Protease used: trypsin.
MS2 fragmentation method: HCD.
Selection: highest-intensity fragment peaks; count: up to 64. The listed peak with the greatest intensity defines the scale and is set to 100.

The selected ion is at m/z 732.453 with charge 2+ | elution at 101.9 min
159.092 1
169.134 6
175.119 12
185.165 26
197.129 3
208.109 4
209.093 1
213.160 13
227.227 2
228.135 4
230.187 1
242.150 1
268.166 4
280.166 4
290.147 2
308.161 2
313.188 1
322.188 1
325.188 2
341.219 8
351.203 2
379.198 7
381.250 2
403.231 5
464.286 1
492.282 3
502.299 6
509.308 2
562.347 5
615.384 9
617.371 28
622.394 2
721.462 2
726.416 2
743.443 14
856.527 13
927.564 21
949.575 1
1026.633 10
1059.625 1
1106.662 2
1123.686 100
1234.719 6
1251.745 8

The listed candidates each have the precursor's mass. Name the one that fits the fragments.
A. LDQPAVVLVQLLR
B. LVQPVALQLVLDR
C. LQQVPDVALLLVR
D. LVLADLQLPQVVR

Best fit: B

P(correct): 99%
Ion assignments: int(PV-CO) = 169.134 | y1 = 175.119 | a2 = 185.165 | int(PV) = 197.129 | b2 = 213.160 | int(VQ) = 228.135 | int(LQ) = 242.150 | int(PVA) = 268.166 | y2 = 290.147 | int(ALQ) = 313.188 | int(VQP) = 325.188 | b3 = 341.219 | int(PVAL) = 381.250 | y3 = 403.231 | y8^2+ = 464.286 | y4 = 502.299 | int(PVALQ) = 509.308 | y10^2+ = 562.347 | y5 = 615.384 | y11-H2O^2+ = 617.371 | int(PVALQL) = 622.394 | b7 = 721.462 | y6-NH3 = 726.416 | y6 = 743.443 | y7 = 856.527 | y8 = 927.564 | y9 = 1026.633 | y10-NH3 = 1106.662 | y10 = 1123.686 | y11-NH3 = 1234.719 | y11 = 1251.745